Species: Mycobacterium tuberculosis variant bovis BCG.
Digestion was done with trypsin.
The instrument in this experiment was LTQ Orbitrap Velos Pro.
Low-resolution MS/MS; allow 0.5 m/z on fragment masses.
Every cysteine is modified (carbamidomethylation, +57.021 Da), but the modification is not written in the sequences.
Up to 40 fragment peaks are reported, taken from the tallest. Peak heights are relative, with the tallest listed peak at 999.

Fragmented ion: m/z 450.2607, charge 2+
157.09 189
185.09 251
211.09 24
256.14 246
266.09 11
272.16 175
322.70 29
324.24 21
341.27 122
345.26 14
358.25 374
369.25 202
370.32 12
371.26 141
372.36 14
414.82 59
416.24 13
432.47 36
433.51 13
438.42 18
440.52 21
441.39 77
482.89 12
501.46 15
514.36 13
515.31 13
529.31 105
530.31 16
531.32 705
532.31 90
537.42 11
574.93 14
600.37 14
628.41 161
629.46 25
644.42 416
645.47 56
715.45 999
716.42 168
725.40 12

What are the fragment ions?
{"y2": 272.16, "y3": 371.26, "y4": 531.32, "y5": 644.42, "y5++": 322.70, "y6": 715.45, "y6++": 358.25, "y7++": 414.82, "b2": 185.09, "b3": 256.14, "b4": 369.25, "b5": 529.31, "b6": 628.41, "b7": 725.40, "a4": 341.27, "y1-H2O or a2": 157.09, "precursor-H2O++": 441.39, "b4 isotope": 370.32, "y3 isotope": 372.36, "b5 isotope": 530.31, "y4 isotope": 532.31, "b6 isotope": 629.46, "y5 isotope": 645.47, "y6 isotope": 716.42}

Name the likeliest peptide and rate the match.
ALALCVPR, probability 99%

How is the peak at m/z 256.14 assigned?
m/z 256.14 is b3: the first 3 residues (ALA), charge 1+.

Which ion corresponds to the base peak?
The signal at m/z 715.45 corresponds to y6, namely the last 6 residues (ALCVPR), charge 1+.

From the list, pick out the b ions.
b2, b3, b4, b5, b6 and b7.